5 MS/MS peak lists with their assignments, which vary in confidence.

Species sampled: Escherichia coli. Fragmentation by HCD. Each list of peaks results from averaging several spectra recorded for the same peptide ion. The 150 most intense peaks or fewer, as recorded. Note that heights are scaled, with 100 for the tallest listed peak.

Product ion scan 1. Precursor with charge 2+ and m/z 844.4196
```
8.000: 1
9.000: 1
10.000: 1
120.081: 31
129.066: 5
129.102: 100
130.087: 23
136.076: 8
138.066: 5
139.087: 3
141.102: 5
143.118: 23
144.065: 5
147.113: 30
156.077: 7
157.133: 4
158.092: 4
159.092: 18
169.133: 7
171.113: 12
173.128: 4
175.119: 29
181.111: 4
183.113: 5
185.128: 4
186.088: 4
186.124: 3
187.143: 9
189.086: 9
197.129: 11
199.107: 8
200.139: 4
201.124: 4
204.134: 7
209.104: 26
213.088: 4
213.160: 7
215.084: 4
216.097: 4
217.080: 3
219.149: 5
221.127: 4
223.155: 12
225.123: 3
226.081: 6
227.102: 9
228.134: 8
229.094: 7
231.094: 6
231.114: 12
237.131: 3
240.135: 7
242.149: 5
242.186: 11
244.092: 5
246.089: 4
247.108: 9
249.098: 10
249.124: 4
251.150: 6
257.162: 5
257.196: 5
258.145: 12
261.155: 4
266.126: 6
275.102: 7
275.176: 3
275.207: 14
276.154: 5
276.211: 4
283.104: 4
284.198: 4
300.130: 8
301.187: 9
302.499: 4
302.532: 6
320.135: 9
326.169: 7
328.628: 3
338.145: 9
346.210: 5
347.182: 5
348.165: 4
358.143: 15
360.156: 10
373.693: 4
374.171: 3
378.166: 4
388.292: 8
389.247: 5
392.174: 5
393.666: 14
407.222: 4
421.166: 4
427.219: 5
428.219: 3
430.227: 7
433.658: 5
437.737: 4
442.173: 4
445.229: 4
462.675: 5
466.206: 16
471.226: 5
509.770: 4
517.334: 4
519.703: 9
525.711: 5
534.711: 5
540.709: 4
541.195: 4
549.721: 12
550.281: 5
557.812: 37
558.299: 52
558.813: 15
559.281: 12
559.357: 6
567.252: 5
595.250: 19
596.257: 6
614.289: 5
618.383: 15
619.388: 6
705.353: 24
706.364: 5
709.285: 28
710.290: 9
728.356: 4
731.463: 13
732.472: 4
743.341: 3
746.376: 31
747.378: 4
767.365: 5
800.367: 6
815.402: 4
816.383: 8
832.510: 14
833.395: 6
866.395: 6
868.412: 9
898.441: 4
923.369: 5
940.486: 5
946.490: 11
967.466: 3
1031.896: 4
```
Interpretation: HAEQENM[+15.9949]TLTELKK
Reliability: 0.99
Formula: C70H118N20O26S
Theoretical neutral mass: 1686.8247 Da
Protein match: N(4)-acetylcytidine amidohydrolase (yqfB, P67603)
Protein's organism: Escherichia coli
Fragment matches:
  129.102 y1-H2O
  130.087 y1-NH3
  147.113 y1
  181.111 a2
  209.104 b2
  257.196 y2-H2O
  275.207 y2
  276.211 y2 iso1
  320.135 b3-H2O
  338.145 b3
  388.292 y3
  445.229 int. TLTE
  466.206 b4
  517.334 y4
  567.252 a5
  595.250 b5
  596.257 b5 iso1
  618.383 y5
  619.388 y5 iso1
  709.285 b6
  710.290 b6 iso1
  731.463 y6
  732.472 y6 iso1
  832.510 y7

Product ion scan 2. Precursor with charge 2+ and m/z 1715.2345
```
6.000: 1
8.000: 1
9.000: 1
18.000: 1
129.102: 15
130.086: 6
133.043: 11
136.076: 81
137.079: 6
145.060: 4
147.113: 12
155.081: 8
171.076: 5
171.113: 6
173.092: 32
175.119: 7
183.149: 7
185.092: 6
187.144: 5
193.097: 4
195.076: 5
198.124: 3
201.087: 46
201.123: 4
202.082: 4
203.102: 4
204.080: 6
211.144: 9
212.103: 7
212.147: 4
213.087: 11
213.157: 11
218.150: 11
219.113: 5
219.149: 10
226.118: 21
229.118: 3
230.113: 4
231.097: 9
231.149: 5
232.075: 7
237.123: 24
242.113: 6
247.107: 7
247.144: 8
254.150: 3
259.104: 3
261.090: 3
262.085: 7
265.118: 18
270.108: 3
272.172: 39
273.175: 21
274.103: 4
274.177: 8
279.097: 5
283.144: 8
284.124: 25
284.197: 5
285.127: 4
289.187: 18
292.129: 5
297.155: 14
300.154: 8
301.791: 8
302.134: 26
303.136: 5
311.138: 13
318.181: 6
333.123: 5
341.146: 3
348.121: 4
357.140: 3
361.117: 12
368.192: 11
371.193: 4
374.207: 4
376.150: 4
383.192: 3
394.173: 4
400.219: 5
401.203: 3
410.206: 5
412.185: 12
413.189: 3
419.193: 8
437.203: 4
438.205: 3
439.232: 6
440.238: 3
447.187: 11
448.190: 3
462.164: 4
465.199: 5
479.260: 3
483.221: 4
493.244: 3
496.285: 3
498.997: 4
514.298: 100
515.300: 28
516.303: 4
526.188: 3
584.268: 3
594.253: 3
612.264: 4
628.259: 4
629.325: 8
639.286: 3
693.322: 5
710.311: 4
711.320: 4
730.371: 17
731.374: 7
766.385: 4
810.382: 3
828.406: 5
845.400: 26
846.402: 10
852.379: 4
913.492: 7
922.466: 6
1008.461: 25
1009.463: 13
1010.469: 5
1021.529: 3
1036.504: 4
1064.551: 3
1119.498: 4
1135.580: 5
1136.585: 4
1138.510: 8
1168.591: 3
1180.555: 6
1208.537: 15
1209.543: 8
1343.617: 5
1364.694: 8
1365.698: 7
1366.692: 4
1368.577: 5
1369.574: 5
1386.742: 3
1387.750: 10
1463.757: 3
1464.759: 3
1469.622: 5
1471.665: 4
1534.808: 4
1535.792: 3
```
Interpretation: YFVALDDTGHVINS[+79.9663]GYQTC[+57.0215]AEYDTDPQAAK
Reliability: 0.70
Competing matches: YFVALDDTGHVINSGYQT[+79.9663]C[+57.0215]AEYDTDPQAAK 0.05; YFVALDDTGHVINSGY[+79.9663]QTC[+57.0215]AEYDTDPQAAK 0.05; another sequence or form 0.20
Same sequence; the site is what is uncertain.
Protein match: Osmotically-inducible putative lipoprotein OsmE (osmE, P0ADB1)
Protein's organism: Escherichia coli
Fragment matches (top candidate):
  129.102 y1-H2O
  130.086 y1-NH3
  133.043 imm C(cam)
  136.076 imm Y
  137.079 imm Y iso1
  147.113 y1
  201.123 y2-NH3
  218.150 y2
  274.103 int. DTG
  283.144 a2
  284.197 int. VAL
  289.187 y3
  297.155 int. PQA
  300.154 int. ALD
  311.138 b2
  318.181 int. FVA
  333.123 int. TC[+57.0215]A
  341.146 int. DPQ
  361.117 int. C[+57.0215]AE
  368.192 int. PQAA
  400.219 y4-NH3
  410.206 b3
  412.185 int. DPQA
  413.189 int. DPQA iso1
  462.164 int. TC[+57.0215]AE
  514.298 y5
  515.300 y5 iso1
  516.303 y5 iso2
  629.325 y6
  730.371 y7
  731.374 y7 iso1
  845.400 y8
  846.402 y8 iso1
  1008.461 y9
  1009.463 y9 iso1
  1010.469 y9 iso2
  1208.537 y11
  1209.543 y11 iso1
  1368.577 y12
  1369.574 y12 iso1
  1469.622 y13

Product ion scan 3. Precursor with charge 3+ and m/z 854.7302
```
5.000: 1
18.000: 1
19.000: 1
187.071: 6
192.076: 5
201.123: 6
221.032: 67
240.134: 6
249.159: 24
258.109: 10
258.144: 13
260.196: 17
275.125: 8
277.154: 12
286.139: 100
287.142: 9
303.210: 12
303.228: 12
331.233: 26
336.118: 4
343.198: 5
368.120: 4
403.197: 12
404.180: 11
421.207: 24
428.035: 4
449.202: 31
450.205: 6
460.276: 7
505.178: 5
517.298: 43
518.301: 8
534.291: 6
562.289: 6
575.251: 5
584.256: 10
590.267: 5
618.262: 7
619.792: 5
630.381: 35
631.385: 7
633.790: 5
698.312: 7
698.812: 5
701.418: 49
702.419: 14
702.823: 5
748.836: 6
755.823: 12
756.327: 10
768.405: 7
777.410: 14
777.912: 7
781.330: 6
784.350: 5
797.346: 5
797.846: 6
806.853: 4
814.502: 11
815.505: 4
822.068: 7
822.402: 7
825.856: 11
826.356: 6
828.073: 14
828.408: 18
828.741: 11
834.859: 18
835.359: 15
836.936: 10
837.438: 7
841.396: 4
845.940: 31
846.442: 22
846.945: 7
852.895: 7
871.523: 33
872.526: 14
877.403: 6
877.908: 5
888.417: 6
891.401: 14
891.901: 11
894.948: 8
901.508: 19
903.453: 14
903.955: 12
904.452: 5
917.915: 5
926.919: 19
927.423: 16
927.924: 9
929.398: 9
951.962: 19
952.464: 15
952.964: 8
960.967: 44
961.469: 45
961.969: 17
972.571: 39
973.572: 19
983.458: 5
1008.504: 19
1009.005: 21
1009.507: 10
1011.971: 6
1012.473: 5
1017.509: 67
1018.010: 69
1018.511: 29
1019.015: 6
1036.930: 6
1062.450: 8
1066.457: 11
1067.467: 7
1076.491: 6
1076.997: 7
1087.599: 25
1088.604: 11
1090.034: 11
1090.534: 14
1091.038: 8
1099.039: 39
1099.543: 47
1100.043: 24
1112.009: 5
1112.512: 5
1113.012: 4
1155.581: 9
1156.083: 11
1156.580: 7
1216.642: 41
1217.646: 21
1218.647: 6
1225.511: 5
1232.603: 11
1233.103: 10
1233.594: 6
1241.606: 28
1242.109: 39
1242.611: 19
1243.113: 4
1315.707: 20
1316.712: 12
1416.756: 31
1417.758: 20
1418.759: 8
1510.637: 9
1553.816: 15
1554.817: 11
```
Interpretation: GDLYIDDHHT[+79.9663]VEDTGLALGEALK
Reliability: 0.99
Formula: C108H169N28O42P
Theoretical neutral mass: 2561.1687 Da
Protein match: Histidine biosynthesis bifunctional protein HisB (hisB, P06987)
Protein's organism: Escherichia coli
Fragment matches:
  187.071 int. GE
  249.159 int. LY-CO
  258.109 int. GEA
  258.144 a3
  260.196 y2
  275.125 int. HH
  277.154 int. LY
  286.139 b3
  287.142 b3 iso1
  331.233 y3
  343.198 int. TGLA
  368.120 int. DDH
  421.207 a4
  449.202 b4
  450.205 b4 iso1
  460.276 y4
  505.178 int. DDHH
  517.298 y5
  518.301 y5 iso1
  534.291 a5
  562.289 b5
  575.251 b10-H3PO4++
  630.381 y6
  631.385 y6 iso1
  701.418 y7
  702.419 y7 iso1
  768.405 y15-H3PO4++
  797.346 b14-H3PO4++
  797.846 b14-H3PO4++ iso1
  814.502 y8
  815.505 y8 iso1
  822.068 parent-H3PO4+++
  822.402 parent-H3PO4+++ iso1
  825.856 b15-H3PO4++
  826.356 b15-H3PO4++ iso1
  836.936 y16-H3PO4++
  837.438 y16-H3PO4++ iso1
  871.523 y9
  872.526 y9 iso1
  877.403 y16-NH3++
  877.908 y16-NH3++ iso1
  917.915 b17-H3PO4++
  929.398 b8
  951.962 y18-H3PO4++
  952.464 y18-H3PO4++ iso1
  952.964 y18-H3PO4++ iso2
  972.571 y10
  973.572 y10 iso1
  1008.504 y19-H3PO4++
  1009.005 y19-H3PO4++ iso1
  1009.507 y19-H3PO4++ iso2
  1066.457 b9
  1067.467 b9 iso1
  1087.599 y11
  1088.604 y11 iso1
  1090.034 y20-H3PO4++
  1090.534 y20-H3PO4++ iso1
  1091.038 y20-H3PO4++ iso2
  1216.642 y12
  1217.646 y12 iso1
  1218.647 y12 iso2
  1315.707 y13
  1316.712 y13 iso1

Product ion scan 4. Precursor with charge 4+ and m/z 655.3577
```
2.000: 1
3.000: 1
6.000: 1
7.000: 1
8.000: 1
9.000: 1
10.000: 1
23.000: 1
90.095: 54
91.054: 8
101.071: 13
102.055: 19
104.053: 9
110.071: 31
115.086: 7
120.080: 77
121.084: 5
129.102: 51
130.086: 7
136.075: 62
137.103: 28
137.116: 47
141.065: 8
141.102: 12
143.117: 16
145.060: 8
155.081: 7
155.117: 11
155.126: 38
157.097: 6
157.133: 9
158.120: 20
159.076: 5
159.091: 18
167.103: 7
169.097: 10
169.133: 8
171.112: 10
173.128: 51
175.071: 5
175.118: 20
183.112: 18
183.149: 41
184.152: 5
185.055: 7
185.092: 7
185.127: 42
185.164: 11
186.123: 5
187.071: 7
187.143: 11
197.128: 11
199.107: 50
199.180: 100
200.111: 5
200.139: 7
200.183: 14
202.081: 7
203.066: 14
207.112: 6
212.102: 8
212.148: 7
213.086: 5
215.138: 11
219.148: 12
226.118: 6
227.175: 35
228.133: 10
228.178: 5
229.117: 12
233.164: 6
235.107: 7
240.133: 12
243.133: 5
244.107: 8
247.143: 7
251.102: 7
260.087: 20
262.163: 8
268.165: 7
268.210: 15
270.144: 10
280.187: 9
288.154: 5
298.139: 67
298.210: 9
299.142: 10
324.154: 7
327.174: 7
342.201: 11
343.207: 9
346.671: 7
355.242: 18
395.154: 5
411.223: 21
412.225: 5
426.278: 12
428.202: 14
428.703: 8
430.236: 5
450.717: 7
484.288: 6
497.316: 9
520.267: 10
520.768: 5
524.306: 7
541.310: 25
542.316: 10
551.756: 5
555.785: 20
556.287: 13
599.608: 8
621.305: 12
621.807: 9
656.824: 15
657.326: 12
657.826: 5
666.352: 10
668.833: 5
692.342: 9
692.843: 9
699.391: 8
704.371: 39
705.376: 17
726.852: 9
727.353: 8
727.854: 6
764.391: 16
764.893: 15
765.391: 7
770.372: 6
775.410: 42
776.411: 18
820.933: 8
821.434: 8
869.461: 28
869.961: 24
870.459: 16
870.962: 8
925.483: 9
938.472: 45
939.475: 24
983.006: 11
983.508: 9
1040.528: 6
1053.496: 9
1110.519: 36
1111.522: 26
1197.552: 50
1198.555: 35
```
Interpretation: LIDSIIPEPLGGAHR[+10.0083]NPEAMAASLK[+8.0142]
Reliability: 0.99
Formula: C102[13C]12H190N26[15N]6O35S
Theoretical neutral mass: 2617.4017 Da
Protein match: Acetyl-coenzyme A carboxylase carboxyl transferase subunit alpha (accA, P0ABD5)
Protein's organism: Escherichia coli
Fragment matches:
  102.055 imm E
  104.053 imm M
  110.071 imm H
  137.116 y1-H2O
  155.126 y1
  199.180 a2
  200.183 a2 iso1
  227.175 b2
  228.133 int. LGG
  228.178 b2 iso1
  268.165 int. PLG
  268.210 y2
  298.139 int. PEA
  299.142 int. PEA iso1
  324.154 int. PEP
  342.201 b3
  355.242 y3
  411.223 b4-H2O
  412.225 b4-H2O iso1
  426.278 y4
  497.316 y5
  520.267 y10++
  520.768 y10++ iso1
  524.306 b5-H2O
  699.391 y7
  764.391 y15++
  764.893 y15++ iso1
  765.391 y15++ iso2
  820.933 y16++
  821.434 y16++ iso1
  869.461 y17++
  869.961 y17++ iso1
  870.459 y17++ iso2
  870.962 y17++ iso3
  925.483 y9

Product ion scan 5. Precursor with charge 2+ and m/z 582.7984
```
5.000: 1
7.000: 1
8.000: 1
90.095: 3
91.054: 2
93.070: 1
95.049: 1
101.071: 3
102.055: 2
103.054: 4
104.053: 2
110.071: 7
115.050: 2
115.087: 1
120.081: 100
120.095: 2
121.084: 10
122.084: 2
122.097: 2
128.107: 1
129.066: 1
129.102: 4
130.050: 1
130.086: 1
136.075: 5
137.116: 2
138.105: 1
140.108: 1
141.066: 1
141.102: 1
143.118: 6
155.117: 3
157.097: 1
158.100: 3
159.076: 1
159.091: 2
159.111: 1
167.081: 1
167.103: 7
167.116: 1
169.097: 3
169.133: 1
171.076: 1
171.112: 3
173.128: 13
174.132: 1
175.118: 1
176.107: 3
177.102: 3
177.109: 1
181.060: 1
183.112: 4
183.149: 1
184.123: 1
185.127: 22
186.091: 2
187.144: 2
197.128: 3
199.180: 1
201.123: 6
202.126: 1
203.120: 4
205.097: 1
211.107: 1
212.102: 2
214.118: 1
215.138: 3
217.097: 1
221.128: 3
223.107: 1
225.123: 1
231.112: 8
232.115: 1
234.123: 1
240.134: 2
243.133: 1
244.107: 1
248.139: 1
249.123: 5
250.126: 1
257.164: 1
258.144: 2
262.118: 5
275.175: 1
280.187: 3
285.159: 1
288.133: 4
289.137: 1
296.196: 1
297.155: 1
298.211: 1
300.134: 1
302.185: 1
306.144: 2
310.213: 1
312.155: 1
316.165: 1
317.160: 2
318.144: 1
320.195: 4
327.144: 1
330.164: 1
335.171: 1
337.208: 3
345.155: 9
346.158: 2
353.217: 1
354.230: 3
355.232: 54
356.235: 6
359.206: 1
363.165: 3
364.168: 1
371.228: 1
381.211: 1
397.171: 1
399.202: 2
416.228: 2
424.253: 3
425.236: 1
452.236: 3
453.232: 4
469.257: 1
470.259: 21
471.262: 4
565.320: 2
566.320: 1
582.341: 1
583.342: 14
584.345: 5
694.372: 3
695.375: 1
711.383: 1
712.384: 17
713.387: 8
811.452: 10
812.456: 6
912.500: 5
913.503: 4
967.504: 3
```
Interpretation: GGFTVELN[+0.9840]GIR[+0.9840]
Reliability: 0.90
Formula: C51H81N13O18
Theoretical neutral mass: 1163.5823 Da
Protein match: Small ribosomal subunit protein bS1 (rpsA, P0AG67)
Protein's organism: Escherichia coli
Fragment matches:
  102.055 imm E
  115.050 b2
  120.081 imm F
  121.084 imm F iso1
  159.076 y1-NH3
  234.123 a3
  244.107 b3-H2O
  262.118 b3
  288.133 int. GFT-H2O
  289.137 int. GFT-H2O iso1
  306.144 int. GFT
  312.155 int. TVE-H2O
  330.164 int. TVE
  335.171 a4
  345.155 b4-H2O
  346.158 b4-H2O iso1
  363.165 b4
  364.168 b4 iso1
  452.236 y8++